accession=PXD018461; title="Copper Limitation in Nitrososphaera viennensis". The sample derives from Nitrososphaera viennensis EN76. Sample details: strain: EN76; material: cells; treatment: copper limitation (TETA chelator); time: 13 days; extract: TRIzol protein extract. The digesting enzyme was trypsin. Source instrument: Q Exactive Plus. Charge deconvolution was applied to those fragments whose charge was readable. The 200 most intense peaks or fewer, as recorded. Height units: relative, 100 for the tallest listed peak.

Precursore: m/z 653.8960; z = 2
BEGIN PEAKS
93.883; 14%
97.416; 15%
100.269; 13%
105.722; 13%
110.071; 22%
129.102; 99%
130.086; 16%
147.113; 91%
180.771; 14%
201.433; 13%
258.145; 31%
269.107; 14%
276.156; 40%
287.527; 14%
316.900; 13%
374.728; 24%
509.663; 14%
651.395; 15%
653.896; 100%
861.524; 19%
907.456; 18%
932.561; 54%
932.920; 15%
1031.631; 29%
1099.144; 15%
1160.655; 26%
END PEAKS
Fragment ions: 129.10 is y1-H2O, 130.09 is y1-NH3, 147.11 is y1, 258.15 is y2-H2O, 276.16 is y2, 374.73 is b8²⁺, 651.40 is b7, 653.90 is p²⁺, 932.56 is b10, 1031.63 is b11
Match: AGVRVPAPIAVEK
Confidence in the match: 99%
Alternative assignments: none
Mods: none; Formula: C59H103N17O16; Monoisotopic mass: 1305.7769 Da; Intensity explained: 66%; Backbone bonds with an ion: 5 of 12; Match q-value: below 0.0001; Protein match: non-specific serine/threonine protein kinase (NVIE_017380, A0A060HLA8); Residues: 157-169; Observed mass: 1305.777 Da